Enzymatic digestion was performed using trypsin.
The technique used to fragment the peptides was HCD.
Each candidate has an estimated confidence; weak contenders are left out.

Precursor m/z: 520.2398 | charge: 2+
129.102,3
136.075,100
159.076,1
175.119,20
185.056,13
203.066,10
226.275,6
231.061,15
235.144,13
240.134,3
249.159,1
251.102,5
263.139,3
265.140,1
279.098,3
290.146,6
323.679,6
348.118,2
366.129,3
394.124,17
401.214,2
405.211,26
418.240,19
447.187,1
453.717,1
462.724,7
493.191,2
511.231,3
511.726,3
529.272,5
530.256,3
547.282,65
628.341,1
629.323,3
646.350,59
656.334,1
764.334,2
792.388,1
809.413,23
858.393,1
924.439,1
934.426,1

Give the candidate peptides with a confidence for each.
- DDYVEKDR (0.99)

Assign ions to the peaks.
175.119,y1
290.146,y2
418.240,y3
547.282,y4
646.350,y5
323.679,y5++
809.413,y6
405.211,y6++
924.439,y7
462.724,y7++
231.061,b2
394.124,b3
493.191,b4
401.214,y3-NH3
529.272,y4-H2O
530.256,y4-NH3
265.140,y4-H2O++
628.341,y5-H2O
629.323,y5-NH3
792.388,y6-NH3
453.717,y7-H2O++
203.066,a2
366.129,a3
511.231,prec-H2O++
511.726,prec-NH3++
235.144,int YV-CO
251.102,int DY-CO
263.139,int YV
279.098,int DY
136.075,immonium Y